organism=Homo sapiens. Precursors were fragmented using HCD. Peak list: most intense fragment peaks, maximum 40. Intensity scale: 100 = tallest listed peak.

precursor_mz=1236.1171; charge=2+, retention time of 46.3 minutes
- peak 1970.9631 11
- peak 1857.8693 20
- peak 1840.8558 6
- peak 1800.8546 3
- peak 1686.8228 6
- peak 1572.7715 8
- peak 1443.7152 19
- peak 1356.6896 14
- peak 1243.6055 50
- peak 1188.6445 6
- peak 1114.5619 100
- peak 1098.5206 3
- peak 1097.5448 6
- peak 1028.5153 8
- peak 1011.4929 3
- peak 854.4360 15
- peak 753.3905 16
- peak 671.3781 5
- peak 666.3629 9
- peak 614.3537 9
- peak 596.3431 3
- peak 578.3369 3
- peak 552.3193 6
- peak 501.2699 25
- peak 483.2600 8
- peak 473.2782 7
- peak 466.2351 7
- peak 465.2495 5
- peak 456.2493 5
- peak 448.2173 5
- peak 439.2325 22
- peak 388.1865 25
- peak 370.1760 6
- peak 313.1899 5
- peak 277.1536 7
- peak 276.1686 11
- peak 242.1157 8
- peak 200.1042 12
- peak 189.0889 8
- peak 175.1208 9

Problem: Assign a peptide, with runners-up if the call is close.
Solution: STAQILGNNESIEPYTSNIYTR, firm, 99%

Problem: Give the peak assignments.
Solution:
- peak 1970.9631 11 y17
- peak 1857.8693 20 y16
- peak 1840.8558 6 y16-NH3
- peak 1800.8546 3 y15
- peak 1686.8228 6 y14
- peak 1572.7715 8 y13
- peak 1443.7152 19 y12
- peak 1356.6896 14 y11
- peak 1243.6055 50 y10
- peak 1188.6445 6 ?
- peak 1114.5619 100 y9
- peak 1098.5206 3 b11-NH3
- peak 1097.5448 6 y9-NH3
- peak 1028.5153 8 b10
- peak 1011.4929 3 b10-NH3
- peak 854.4360 15 y7
- peak 753.3905 16 y6
- peak 671.3781 5 b7
- peak 666.3629 9 y5
- peak 614.3537 9 b6
- peak 596.3431 3 b6-H2O
- peak 578.3369 3 ?
- peak 552.3193 6 y4
- peak 501.2699 25 b5
- peak 483.2600 8 b5-H2O
- peak 473.2782 7 a5
- peak 466.2351 7 ?
- peak 465.2495 5 ?
- peak 456.2493 5 ?
- peak 448.2173 5 ?
- peak 439.2325 22 y3
- peak 388.1865 25 b4
- peak 370.1760 6 b4-H2O
- peak 313.1899 5 int AQI
- peak 277.1536 7 ?
- peak 276.1686 11 y2
- peak 242.1157 8 b3-H2O
- peak 200.1042 12 int AQ
- peak 189.0889 8 b2
- peak 175.1208 9 y1

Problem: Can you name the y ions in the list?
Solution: y1, y2, y3, y4, y5, y6, y7, y9, y10, y11, y12, y13, y14, y15, y16 and y17.